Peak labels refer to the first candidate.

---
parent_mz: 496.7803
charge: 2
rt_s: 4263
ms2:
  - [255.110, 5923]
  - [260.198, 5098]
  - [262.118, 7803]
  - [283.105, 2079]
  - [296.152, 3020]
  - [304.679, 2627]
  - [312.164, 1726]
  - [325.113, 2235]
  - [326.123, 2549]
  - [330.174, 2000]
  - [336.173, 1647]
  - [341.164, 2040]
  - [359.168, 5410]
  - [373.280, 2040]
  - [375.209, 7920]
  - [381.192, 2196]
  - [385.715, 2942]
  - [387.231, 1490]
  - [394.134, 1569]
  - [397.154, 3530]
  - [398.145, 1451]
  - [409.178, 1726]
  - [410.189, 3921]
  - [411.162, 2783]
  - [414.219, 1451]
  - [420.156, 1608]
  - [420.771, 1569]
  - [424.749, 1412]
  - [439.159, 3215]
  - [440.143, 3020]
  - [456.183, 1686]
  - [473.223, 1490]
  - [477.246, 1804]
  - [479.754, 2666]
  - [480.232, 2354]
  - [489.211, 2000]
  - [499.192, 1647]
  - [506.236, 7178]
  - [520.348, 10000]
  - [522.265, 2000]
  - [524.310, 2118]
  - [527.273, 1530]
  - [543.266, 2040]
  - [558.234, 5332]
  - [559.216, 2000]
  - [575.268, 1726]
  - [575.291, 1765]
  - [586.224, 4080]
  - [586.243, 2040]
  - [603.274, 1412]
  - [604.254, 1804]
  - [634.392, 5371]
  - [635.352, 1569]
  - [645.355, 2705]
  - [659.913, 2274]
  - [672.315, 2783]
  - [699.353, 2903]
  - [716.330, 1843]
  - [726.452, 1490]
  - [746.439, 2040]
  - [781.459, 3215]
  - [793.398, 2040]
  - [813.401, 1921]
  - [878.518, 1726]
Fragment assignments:
260.198 y2 +LK
373.280 y3 +I
520.348 y4 +F
634.392 y5 +N
781.459 y6 +F
878.518 y7 +P
359.168 b3 +NPF
473.223 b4 +N
341.164 b3-H2O
456.183 b4-NH3
716.330 b6-NH3
506.236 int(PFNF)
Plausible peptides:
#1 NPFNFILK [99%]
Modifications: none
Calculated mass: 991.5491 Da
Matched intensity: 26%
Order taken from the database: L7-K8

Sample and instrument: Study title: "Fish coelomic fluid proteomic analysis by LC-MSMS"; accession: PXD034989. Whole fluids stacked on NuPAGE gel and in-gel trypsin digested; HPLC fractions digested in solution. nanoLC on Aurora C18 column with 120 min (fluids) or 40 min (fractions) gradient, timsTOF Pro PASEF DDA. The digestion used trypsin. The mass spectrometer was timsTOF Pro.